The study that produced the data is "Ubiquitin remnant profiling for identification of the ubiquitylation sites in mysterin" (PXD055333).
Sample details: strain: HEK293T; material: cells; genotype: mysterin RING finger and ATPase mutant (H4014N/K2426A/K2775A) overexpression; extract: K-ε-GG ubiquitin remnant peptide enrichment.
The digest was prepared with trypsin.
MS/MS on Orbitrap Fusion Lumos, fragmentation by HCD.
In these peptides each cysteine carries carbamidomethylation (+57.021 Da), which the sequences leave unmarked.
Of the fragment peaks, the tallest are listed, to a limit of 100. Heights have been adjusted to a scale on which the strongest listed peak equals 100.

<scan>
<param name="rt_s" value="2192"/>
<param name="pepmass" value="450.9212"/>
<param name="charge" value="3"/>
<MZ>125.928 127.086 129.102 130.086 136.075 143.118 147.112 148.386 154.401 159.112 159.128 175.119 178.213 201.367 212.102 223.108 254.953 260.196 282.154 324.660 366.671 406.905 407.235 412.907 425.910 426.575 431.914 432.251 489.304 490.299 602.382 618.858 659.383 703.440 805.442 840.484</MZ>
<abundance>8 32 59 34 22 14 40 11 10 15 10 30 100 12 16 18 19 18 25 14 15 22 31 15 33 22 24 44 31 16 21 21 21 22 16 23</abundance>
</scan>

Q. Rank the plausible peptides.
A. GPNK[+114.0429]HTLTQIK - 0.99

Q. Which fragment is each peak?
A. 127.086: a2; 129.102: y1-18; 130.086: y1-17; 147.112: y1; 260.196: y2; 324.660: b5^2; 366.671: b6-17^2; 431.914: y10^3; 489.304: y4; 602.382: y5; 703.440: y6; 840.484: y7